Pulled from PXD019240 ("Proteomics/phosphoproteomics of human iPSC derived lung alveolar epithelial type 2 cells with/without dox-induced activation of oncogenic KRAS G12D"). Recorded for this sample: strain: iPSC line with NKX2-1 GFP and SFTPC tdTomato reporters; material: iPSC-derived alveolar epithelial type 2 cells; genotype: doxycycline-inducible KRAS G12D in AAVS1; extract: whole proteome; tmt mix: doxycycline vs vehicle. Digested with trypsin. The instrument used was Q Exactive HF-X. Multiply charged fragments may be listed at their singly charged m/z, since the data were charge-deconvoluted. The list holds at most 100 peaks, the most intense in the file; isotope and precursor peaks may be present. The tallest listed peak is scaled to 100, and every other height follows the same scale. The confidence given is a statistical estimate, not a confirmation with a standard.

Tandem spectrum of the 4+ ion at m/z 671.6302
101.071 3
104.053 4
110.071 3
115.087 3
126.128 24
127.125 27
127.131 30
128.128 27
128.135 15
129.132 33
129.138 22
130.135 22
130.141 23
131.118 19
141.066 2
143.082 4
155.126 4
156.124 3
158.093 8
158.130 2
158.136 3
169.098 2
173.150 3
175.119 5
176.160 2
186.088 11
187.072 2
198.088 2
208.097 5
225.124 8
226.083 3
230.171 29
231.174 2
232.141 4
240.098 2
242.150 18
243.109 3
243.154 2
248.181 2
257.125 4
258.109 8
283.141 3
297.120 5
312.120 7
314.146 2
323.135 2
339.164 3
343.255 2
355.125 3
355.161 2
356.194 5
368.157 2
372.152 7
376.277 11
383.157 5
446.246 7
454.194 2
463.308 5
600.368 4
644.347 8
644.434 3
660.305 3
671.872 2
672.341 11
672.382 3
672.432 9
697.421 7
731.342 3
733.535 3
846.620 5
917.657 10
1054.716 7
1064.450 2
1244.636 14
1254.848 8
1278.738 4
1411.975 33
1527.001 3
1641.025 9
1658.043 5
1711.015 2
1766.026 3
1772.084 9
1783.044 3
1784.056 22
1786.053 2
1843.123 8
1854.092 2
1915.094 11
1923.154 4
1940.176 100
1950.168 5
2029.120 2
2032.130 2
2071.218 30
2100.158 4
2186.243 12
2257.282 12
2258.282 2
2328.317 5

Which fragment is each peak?
376.277 y1 +K(tmt)
733.535 y2 +K(tmt)
846.620 y3 +L
917.657 y4 +A
1054.716 y5 +H
1411.975 y6 +K(tmt)
1527.001 y7 +D
1658.043 y8 +M
1772.084 y9 +N
1843.123 y10 +A
1940.176 y11 +P
2071.218 y12 +M
2186.243 y13 +D
2257.282 y14 +A
2328.317 y15 +A
242.150 b2 +LQ
356.194 b3 +N
1641.025 y8-NH3
1923.154 y11-NH3
225.124 b2-NH3
339.164 b3-NH3
115.087 int(AA-CO)
143.082 int(AA)
158.093 int(NA-CO)
169.098 int(PA)
186.088 int(NA)
187.072 int(AD)
243.109 int(QN)
257.125 int(NAA)
258.109 int(AAD)
283.141 int(PAN)
314.146 int(QNA)
372.152 int(NAAD)
101.071 imm(Q)
104.053 imm(M)
110.071 imm(H)
230.171 whole tag
126.128 tag reporter
127.125 tag reporter
127.131 tag reporter
128.128 tag reporter
128.135 tag reporter
129.132 tag reporter
129.138 tag reporter
130.135 tag reporter
130.141 tag reporter
231.174 whole tag M+1
243.154 b2 M+1
2258.282 y14 M+1

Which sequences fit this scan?
LQNAADMPANMDK(tmt)HALK(tmt)K(tmt)
Estimated probability: 0.99
Alternative assignments: n/a

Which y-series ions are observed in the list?
y1, y2, y3, y4, y5, y6, y7, y8, y9, y10, y11, y12, y13, y14 and y15.

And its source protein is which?
Cytosolic purine 5'-nucleotidase (NT5C2, P49902), residues 9 to 26.